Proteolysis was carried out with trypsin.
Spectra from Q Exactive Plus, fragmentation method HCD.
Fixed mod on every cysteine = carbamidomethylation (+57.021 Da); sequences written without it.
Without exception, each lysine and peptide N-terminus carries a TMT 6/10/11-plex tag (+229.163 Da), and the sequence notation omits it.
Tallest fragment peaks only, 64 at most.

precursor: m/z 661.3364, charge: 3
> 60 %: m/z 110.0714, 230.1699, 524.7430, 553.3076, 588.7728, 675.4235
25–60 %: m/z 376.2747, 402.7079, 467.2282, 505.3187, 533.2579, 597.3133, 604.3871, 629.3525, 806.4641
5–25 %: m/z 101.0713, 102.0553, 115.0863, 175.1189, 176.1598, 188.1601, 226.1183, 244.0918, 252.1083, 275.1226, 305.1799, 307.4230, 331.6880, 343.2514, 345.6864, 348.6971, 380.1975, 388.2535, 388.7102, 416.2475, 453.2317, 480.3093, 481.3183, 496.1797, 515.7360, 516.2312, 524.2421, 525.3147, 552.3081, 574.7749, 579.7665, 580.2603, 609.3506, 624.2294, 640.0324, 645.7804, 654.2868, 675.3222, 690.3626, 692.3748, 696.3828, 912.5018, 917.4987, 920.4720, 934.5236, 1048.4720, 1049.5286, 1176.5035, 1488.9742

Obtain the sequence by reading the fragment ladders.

The precursor, m/z 661.3364 with charge state 3+, has neutral mass 1980.987 Da.

y-ion series, C-terminus onward, starting at 19.018 (water plus a proton):
y1 376.2747: +357.2569 = K(+229.16)
y2 505.3187: +129.0440 = E
y3 604.3871: +99.0684 = V
y4 675.4235: +71.0364 = A
y5 806.4641: +131.0406 = M
y6 934.5236: +128.0595 = Q
End of the y ladder to MH+: 1047.47 = an open gap

With a proton (1.007) as the starting point, the b ladder from the N-terminus reads:
b1 416.2475: +415.2402 = W with the terminal +229.16
b2 553.3076: +137.0601 = H
b3 690.3626: +137.0550 = H
b(n) 1048.4720: +358.1094 = an open gap

Result: WHH{358.1094}QMAVEK, incomplete where a mass is shown.

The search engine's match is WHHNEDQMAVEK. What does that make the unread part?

358.1094 Da is NED, whose residues add up to 358.112.
Peptide mass: 1980.988 Da (calculated).

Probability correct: 0.99
Fragment matches: 101.0713 [immonium Q]; 102.0553 [immonium E]; 110.0714 [immonium H]; 230.1699 [whole tag]; 244.0918 [NE internal]; 252.1083 [HN internal]; 275.1226 [HH internal]; 345.6864 [b3++]; 376.2747 [y1]; 388.2535 [a1]; 402.7079 [b4++]; 416.2475 [b1]; 467.2282 [b5++]; 496.1797 [HNED internal]; 505.3187 [y2]; 515.7360 [b6-H2O++]; 516.2312 [b6-NH3++]; 524.7430 [b6++]; 525.3147 [a2]; 553.3076 [b2]; 579.7665 [b7-H2O++]; 580.2603 [b7-NH3++]; 588.7728 [b7++]; 604.3871 [y3]; 645.7804 [b8-NH3++]; 654.2868 [b8++]; 675.4235 [y4]; 690.3626 [b3]; 806.4641 [y5]; 917.4987 [y6-NH3]; 934.5236 [y6]; 1048.4720 [b6]